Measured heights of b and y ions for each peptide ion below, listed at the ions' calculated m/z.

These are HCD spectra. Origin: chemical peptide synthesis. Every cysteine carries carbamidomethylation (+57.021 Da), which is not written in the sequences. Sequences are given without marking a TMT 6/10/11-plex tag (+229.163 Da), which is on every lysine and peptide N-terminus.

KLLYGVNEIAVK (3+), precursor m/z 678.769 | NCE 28
376.276=0.214 "y1";
407.302=0.143 "b3++";
475.344=0.286 "y2";
488.833=0.143 "b4++";
517.344=0.143 "b5++";
546.381=0.571 "y3";
566.878=0.357 "b6++";
623.900=0.214 "b7++";
659.465=0.286 "y4";
688.421=1.000 "b8++";
744.963=0.571 "b9++";
780.482=0.357 "b10++";
788.508=0.071 "y5";
830.016=0.071 "b11++";
902.551=0.143 "y6"

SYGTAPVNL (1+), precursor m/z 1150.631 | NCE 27
317.202=0.040 "b1";
442.266=0.130 "y4";
480.266=0.110 "b2";
513.303=0.040 "y5";
537.287=0.090 "b3";
638.335=0.270 "b4";
709.372=1.000 "b5";
806.425=0.040 "b6";
905.493=0.260 "b7";
1019.536=0.190 "b8"

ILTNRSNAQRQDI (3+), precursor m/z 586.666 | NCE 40
132.102=0.273 "y1";
247.129=0.303 "y2";
343.254=0.940 "b1";
414.269=0.273 "b5++";
456.338=1.000 "b2";
514.806=0.515 "b7++";
531.289=0.243 "y4";
550.325=0.697 "b8++";
557.386=0.515 "b3";
614.354=0.879 "b9++";
651.829=0.515 "y11++";
659.347=0.273 "y5";
692.405=0.303 "b10++";
708.371=0.364 "y12++";
730.384=0.303 "y6";
844.427=0.303 "y7";
931.459=0.485 "y8"

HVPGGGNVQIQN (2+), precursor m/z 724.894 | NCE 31
133.061=0.010 "y1";
261.119=0.260 "y2";
367.229=0.220 "b1";
367.711=0.030 "b6++";
374.203=0.090 "y3";
424.732=0.650 "b7++";
466.298=0.860 "b2";
474.267=0.720 "b8++";
502.262=0.030 "y4";
538.296=1.000 "b9++";
594.838=0.240 "b10++";
601.330=0.030 "y5";
620.372=0.030 "b4";
658.867=0.080 "b11++";
677.393=0.050 "b5";
734.415=0.060 "b6";
848.458=0.380 "b7";
947.526=0.610 "b8";
983.490=0.100 "y10";
1075.585=0.840 "b9";
1188.669=0.400 "b10"

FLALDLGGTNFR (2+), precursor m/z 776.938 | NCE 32
175.119=0.150 "y1";
322.187=0.030 "y2";
377.239=0.420 "b1";
436.230=0.020 "y3";
490.323=0.330 "b2";
537.278=0.010 "y4";
561.360=0.290 "b3";
594.299=0.040 "y5";
651.321=0.120 "y6";
674.444=0.160 "b4";
764.405=1.000 "y7";
789.471=0.890 "b5";
879.432=0.190 "y8";
902.555=0.130 "b6";
959.576=0.090 "b7";
992.516=0.180 "y9";
1016.598=0.060 "b8";
1063.553=0.320 "y10";
1117.646=0.040 "b9";
1176.637=0.310 "y11";
1231.688=0.060 "b10";
1378.757=0.050 "b11"